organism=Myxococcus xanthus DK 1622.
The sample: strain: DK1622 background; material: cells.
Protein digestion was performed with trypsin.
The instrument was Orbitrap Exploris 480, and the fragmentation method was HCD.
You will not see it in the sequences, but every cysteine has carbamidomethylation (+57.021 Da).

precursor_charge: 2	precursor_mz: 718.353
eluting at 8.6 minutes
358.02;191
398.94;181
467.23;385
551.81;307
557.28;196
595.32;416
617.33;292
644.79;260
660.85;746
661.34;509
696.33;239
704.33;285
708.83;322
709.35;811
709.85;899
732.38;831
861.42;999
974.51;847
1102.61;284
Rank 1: DSMKLEHKYER (99%)
Modified residues: none; Chemical formula: C61H98N18O20S; Explained intensity: 81%; Backbone bonds with an ion: 8 of 10; Protein match: LarA-like N-terminal domain-containing protein (MXAN_1529, Q1DC42); Location: 433-443; Taxon: Myxococcus xanthus; Neutral mass: 1434.691 Da; Order not shown by the fragments: Y9-R11
Matched peaks:
358.02;191 "unassigned"
398.94;181 "unassigned"
467.23;385 "y3+"
551.81;307 "y8++"
557.28;196 "b5-H2O+"
595.32;416 "y4+"
617.33;292 "y9++"
644.79;260 "unassigned"
660.85;746 "y10++"
661.34;509 "unassigned"
696.33;239 "unassigned"
704.33;285 "b6+"
708.83;322 "unassigned"
709.35;811 "parent-H2O++"
709.85;899 "parent-NH3++"
732.38;831 "y5+"
861.42;999 "y6+"
974.51;847 "y7+"
1102.61;284 "y8+"